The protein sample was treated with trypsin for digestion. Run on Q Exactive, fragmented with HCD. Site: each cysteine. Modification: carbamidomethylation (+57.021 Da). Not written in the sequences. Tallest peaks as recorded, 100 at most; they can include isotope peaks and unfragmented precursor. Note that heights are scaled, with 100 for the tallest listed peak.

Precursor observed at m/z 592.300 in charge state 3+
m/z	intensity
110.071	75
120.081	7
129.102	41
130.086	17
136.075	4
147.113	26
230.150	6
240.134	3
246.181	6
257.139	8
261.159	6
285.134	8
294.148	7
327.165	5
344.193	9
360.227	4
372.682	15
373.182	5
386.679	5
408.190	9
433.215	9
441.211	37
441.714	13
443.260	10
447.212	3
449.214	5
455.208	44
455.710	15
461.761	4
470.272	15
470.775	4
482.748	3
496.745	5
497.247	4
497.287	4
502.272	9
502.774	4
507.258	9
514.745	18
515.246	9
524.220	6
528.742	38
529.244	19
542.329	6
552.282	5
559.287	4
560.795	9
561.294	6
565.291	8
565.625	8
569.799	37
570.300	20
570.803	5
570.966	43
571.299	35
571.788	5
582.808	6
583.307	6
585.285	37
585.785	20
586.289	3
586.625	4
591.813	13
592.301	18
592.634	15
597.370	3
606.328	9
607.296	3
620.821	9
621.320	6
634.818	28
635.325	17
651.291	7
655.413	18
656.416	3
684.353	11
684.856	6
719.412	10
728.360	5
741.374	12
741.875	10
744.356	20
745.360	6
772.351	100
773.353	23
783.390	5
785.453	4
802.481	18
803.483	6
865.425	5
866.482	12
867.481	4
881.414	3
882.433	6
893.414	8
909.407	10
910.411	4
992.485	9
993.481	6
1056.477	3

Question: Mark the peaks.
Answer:
mz,ion
110.071,H immonium
120.081,F immonium
129.102,y1-H2O
130.086,y1-NH3
136.075,Y immonium
147.113,y1
230.150,y2-CH4SO
257.139,int HF-CO
261.159,int FL
285.134,int HF
294.148,y2
344.193,y3-CH4SO
360.227,int FLV
386.679,b5^2
408.190,y3
443.260,y4-CH4SO
449.214,b3
455.208,b6^2
455.710,b6^2+i
470.272,y8-CH4SO^2
470.775,y8-CH4SO^2+i
497.287,int HFLV
502.272,y8^2
502.774,y8^2+i
507.258,y4
528.742,b7^2
529.244,b7^2+i
542.329,y5-CH4SO
570.966,p-CH4SO^3
571.299,p-CH4SO^3+i
585.285,b8^2
585.785,b8^2+i
586.289,b8^2+2i
592.301,p^3
592.634,p^3+i
606.328,y5
634.818,b9^2
635.325,b9^2+i
655.413,y6-CH4SO
656.416,y6-CH4SO+i
684.353,b10^2
684.856,b10^2+i
719.412,y6
728.360,y11^2
741.374,b11^2
741.875,b11^2+i
744.356,a5
745.360,a5+i
772.351,b5
773.353,b5+i
802.481,y7-CH4SO
803.483,y7-CH4SO+i
866.482,y7
867.481,y7+i
881.414,a6
909.407,b6
910.411,b6+i
1056.477,b7

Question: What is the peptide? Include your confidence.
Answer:
1. YREWHHFLVVNM[Oxidation]K [confident, 99%]

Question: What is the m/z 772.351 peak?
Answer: Peak m/z 772.351 -> b5: the first 5 residues (YREWH), charge 1+.